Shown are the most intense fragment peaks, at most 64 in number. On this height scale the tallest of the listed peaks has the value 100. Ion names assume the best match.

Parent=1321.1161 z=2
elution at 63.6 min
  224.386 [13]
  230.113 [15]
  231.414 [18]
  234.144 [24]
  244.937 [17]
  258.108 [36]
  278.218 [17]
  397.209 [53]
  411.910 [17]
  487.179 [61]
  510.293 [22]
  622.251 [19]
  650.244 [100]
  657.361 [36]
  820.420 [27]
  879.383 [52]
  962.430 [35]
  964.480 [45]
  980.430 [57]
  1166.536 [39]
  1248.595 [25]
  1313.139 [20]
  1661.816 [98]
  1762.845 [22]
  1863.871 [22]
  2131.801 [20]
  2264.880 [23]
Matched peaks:
  230.113 a2+
  234.144 y2+
  258.108 b2+
  397.209 y3+
  487.179 b4+
  510.293 y4+
  622.251 a5+
  650.244 b5+
  657.361 y5+
  820.420 y6+
  879.383 b7+
  962.430 b8-H2O+
  964.480 y8+
  980.430 b8+
  1166.536 y10+
  1661.816 y15+
  1762.845 y16+
Possible identities:
1. [Carbamidomethyl]-AEDNYKTTPAVLDSDGSYFLYSK	moderate
2. AE[Carbamidomethyl]DNYKTTPAVLDSDGSYFLYSK	very low

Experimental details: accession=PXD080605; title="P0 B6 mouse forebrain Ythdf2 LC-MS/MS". The study identifies proteins that interact with the m6A reader Ythdf2 in newborn (P0) mouse forebrain, and asks how m6A loss changes these interactions. Forebrain lysates from Mettl14 Nestin-Cre conditional knockout and wild-type mice were immunoprecipitated with an anti-Ythdf2 antibody or with control IgG, and the bound proteins were analysed by LC-MS/MS. Conditions of this sample: organism: Mus musculus; strain: C57BL/6; material: forebrain; time: postnatal day 0; genotype: wild type; treatment: IgG control pull-down; extract: co-immunoprecipitation, in-gel digest. The sample was digested using trypsin. MS/MS on Q Exactive Plus, fragmentation by HCD.